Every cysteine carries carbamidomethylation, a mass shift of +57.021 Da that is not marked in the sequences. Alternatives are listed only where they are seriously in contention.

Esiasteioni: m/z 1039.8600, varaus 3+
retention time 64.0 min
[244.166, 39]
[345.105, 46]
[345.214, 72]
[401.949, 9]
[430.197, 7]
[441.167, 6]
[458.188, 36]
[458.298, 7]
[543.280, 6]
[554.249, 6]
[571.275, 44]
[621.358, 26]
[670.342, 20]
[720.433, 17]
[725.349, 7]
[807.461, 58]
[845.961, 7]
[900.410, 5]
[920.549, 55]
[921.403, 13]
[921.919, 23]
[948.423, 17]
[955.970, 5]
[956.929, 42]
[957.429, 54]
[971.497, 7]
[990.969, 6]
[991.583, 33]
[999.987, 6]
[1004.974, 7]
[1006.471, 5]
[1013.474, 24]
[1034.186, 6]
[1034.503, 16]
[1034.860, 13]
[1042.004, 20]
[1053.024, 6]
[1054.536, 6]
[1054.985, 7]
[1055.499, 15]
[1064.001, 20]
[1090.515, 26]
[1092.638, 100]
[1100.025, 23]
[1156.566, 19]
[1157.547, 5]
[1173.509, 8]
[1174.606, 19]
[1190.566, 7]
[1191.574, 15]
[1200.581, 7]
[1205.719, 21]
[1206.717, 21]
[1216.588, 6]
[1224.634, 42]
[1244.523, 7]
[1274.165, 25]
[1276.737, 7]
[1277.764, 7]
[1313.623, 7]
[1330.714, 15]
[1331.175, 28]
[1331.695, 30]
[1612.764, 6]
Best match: DNDLLVTELYHDPSNDAITALSVYLTPK 0.99
Modified residues: none; Calculated mass: 3116.5554 Da; Protein: BTB/POZ domain-containing protein KCTD3 (KCTD3, Q9Y597); Residues: 351-378; Species: Homo sapiens; Neutral mass: 3116.558 Da; Order not shown by the fragments: D1-D3, T7-L9, D12-S14, N15-D16, P27-K28
Identified fragments:
mz,ion
244.166,y2
345.214,y3
458.298,y4
621.358,y5
720.433,y6
807.461,y7
920.549,y8
991.583,y9
1092.638,y10
1205.719,y11
1276.737,y12
971.497,y18^2+
1053.024,y19^2+
1224.634,y22^2+
1274.165,y23^2+
1330.714,y24^2+
345.105,b3
458.188,b4
571.275,b5
670.342,b6
1313.623,b11
1612.764,b14
921.403,b16^2+
956.929,b17^2+
1013.474,b18^2+
1064.001,b19^2+
441.167,b4-NH3
554.249,b5-NH3
948.423,b17-NH3^2+
1004.974,b18-NH3^2+
1054.985,b19-H2O^2+
1055.499,b19-NH3^2+
1090.515,b20-H2O^2+
1190.566,b22-H2O^2+
430.197,a4
543.280,a5
1034.186,precursor-NH3^3+
957.429,b17^2+ isotope
1206.717,y11 isotope

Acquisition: Sample from Homo sapiens. Digestion of the proteins employed trypsin. Fragmentation used: HCD.